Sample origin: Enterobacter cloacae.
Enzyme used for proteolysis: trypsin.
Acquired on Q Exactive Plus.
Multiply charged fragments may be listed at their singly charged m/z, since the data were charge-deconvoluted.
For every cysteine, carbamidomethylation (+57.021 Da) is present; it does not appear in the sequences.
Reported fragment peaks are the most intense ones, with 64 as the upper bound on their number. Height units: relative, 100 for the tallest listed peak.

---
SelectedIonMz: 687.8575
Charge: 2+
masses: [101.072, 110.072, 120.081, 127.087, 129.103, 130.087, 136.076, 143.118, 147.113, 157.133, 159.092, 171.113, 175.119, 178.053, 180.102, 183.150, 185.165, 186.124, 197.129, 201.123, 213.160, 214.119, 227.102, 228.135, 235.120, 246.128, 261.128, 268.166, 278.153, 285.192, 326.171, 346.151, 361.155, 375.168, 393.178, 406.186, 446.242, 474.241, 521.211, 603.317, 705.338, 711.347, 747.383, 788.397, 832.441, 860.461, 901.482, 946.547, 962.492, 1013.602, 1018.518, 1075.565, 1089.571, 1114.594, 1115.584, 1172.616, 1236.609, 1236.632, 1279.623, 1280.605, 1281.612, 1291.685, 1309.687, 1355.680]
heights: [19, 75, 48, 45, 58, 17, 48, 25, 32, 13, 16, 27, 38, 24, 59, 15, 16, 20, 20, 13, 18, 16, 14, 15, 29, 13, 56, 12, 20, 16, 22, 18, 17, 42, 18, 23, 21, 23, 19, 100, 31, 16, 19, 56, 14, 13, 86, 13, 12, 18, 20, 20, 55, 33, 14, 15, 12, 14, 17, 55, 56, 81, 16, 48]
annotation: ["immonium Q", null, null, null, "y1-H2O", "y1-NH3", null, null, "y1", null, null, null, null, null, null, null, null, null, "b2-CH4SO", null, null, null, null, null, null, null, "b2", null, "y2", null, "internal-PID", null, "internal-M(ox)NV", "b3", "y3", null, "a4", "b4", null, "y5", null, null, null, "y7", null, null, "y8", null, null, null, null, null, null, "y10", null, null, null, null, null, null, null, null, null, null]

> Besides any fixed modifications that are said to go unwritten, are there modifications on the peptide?
Yes, record oxidation on M2.

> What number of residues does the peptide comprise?
It contains 12 residues.

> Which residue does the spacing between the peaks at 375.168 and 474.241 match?
The observed gap, 99.073, agrees with the residue mass of valine (V), 99.068.

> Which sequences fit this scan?
IM(ox)NVLGQPIDMK
Assignment confidence: very strong, 99%
Lower-ranked matches: none close

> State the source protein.
ATP synthase subunit beta (atpD, A0ABD0BT61), residues 88 to 99.